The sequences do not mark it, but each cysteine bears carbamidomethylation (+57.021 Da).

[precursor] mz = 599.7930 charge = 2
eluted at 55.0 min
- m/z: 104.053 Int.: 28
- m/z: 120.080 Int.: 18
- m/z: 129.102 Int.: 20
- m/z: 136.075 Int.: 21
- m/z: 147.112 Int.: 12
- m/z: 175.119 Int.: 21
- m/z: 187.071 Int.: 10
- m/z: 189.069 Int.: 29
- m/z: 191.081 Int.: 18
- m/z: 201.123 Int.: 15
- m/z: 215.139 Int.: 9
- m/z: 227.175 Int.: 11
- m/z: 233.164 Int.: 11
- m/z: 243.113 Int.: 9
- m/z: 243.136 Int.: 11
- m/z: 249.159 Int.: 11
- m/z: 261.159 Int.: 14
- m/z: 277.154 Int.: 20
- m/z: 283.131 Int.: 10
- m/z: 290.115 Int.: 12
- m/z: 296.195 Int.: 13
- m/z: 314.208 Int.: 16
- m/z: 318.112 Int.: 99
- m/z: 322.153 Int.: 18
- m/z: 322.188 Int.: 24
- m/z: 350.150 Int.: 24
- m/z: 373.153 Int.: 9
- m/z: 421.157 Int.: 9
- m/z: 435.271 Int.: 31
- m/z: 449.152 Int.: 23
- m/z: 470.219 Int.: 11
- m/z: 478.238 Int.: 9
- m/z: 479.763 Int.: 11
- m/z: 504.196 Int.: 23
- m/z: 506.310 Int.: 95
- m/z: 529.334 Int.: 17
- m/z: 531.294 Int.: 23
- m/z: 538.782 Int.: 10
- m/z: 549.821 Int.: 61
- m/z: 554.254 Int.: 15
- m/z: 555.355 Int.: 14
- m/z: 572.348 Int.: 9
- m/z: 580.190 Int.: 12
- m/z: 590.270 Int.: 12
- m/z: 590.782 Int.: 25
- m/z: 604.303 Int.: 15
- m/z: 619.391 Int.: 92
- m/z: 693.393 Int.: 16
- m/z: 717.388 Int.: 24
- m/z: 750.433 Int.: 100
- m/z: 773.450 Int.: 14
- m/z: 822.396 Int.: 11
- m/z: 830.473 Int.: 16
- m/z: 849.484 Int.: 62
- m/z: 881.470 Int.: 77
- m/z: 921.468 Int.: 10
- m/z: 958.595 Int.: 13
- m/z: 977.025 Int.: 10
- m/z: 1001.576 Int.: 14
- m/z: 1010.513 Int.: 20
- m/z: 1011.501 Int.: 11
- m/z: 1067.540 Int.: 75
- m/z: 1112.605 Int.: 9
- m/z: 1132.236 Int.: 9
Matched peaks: 175.119 y1; 322.188 y2; 435.271 y3; 506.310 y4; 619.391 y5; 750.433 y6; 881.470 y7; 1010.513 y8; 1067.540 y9; 189.069 b2; 318.112 b3; 449.152 b4; 580.190 b5; 290.115 a3; 421.157 a4; 590.782 precursor-H2O^2+; 187.071 internal GE; 233.164 internal LF-CO; 261.159 internal LF; 104.053 imm(M); 120.080 imm(F)
Possible peptides: {"MGEMMLALFR": "99%"}
Elemental formula: C52H87N13O13S3 | Calculated mass: 1197.5708 Da | Bonds covered: 9 of 9 | Residues the ladder does not order: none

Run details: Fragmented by HCD. These are synthetic peptides, not a digest.